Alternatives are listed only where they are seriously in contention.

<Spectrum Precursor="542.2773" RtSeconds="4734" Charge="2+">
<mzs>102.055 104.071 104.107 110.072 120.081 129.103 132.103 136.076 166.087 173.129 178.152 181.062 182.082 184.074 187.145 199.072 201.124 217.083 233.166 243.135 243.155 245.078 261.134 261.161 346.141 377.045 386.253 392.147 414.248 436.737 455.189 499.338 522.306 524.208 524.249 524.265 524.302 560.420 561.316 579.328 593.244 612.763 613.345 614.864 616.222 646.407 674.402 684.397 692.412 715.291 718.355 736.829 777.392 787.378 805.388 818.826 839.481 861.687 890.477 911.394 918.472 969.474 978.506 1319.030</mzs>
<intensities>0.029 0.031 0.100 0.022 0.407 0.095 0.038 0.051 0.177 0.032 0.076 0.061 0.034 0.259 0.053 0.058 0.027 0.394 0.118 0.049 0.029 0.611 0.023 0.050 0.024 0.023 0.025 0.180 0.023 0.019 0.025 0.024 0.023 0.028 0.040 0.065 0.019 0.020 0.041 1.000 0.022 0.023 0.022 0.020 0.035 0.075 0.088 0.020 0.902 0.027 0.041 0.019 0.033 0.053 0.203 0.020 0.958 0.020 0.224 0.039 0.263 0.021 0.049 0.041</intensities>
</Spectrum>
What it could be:
#1 DEFLGRSIF | 0.99
Modifications: none
Mass error: +0.4 ppm
Protein match: Myoferlin (MYOF, Q9NZM1)
Residues: 1224-1232
Precursor neutral mass: 1082.540 Da
Annotation: 579.328: y5, 839.481: y7, 692.412: y6, 245.078: b2, 120.081: immonium F, 217.083: a2, 918.472: b8, 890.477: a8, 805.388: b7, 392.147: b3, 166.087: y1, 674.402: y6-H2O, 787.378: b7-H2O, 261.161: y2-H2O, 561.316: y5-H2O, 718.355: b6, 777.392: a7, 173.129: int SI-CO, 102.055: immonium E, 201.124: int SI, 414.248: int LGRS, 522.306: y4

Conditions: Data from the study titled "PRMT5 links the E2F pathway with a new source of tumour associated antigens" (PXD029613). Source species: Homo sapiens. Sample details: strain: HCT116; material: colon cancer cells. The analysis was done without digesting the sample with a protease. Spectrometer: Orbitrap Fusion Lumos.